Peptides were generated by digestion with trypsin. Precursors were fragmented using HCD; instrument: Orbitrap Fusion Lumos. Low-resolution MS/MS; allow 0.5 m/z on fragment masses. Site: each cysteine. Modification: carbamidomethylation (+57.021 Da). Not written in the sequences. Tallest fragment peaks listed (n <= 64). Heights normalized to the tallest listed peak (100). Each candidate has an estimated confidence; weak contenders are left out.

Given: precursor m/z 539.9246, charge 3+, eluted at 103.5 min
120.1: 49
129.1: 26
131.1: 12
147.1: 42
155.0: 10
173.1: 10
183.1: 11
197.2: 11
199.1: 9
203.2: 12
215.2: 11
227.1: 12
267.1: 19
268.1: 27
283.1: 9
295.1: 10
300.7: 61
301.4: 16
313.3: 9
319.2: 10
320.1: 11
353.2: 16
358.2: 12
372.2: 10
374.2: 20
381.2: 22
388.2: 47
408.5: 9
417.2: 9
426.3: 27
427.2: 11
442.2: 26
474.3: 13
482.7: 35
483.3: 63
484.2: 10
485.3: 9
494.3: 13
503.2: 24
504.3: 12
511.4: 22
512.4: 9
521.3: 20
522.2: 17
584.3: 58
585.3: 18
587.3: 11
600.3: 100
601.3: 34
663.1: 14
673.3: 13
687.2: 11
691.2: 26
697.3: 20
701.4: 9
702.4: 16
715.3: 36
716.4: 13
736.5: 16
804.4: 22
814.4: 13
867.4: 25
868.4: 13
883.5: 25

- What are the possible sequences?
  #1 MGMLEEIVDPEAQR [99%]

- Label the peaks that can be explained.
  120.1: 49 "unknown"
129.1: 26 "unknown"
131.1: 12 "unknown"
147.1: 42 "unknown"
155.0: 10 "unknown"
173.1: 10 "unknown"
183.1: 11 "unknown"
197.2: 11 "unknown"
199.1: 9 "unknown"
203.2: 12 "unknown"
215.2: 11 "unknown"
227.1: 12 "unknown"
267.1: 19 "unknown"
268.1: 27 "unknown"
283.1: 9 "unknown"
295.1: 10 "unknown"
300.7: 61 "y5++"
301.4: 16 "unknown"
313.3: 9 "unknown"
319.2: 10 "unknown"
320.1: 11 "b3"
353.2: 16 "unknown"
358.2: 12 "unknown"
372.2: 10 "unknown"
374.2: 20 "y3"
381.2: 22 "unknown"
388.2: 47 "unknown"
408.5: 9 "unknown"
417.2: 9 "unknown"
426.3: 27 "unknown"
427.2: 11 "unknown"
442.2: 26 "unknown"
474.3: 13 "unknown"
482.7: 35 "unknown"
483.3: 63 "unknown"
484.2: 10 "unknown"
485.3: 9 "unknown"
494.3: 13 "unknown"
503.2: 24 "y4"
504.3: 12 "unknown"
511.4: 22 "unknown"
512.4: 9 "unknown"
521.3: 20 "unknown"
522.2: 17 "unknown"
584.3: 58 "y10-H2O++"
585.3: 18 "unknown"
587.3: 11 "unknown"
600.3: 100 "y5"
601.3: 34 "y5 isotope"
663.1: 14 "unknown"
673.3: 13 "b6-H2O"
687.2: 11 "unknown"
691.2: 26 "b6"
697.3: 20 "y6-H2O"
701.4: 9 "unknown"
702.4: 16 "unknown"
715.3: 36 "y6"
716.4: 13 "y6 isotope"
736.5: 16 "unknown"
804.4: 22 "b7"
814.4: 13 "y7"
867.4: 25 "unknown"
868.4: 13 "unknown"
883.5: 25 "unknown"

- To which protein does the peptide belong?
  Cholesterol side-chain cleavage enzyme, mitochondrial (Cyp11a1, Q9QZ82), residues 216 to 229.

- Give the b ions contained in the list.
  b3, b6 and b7.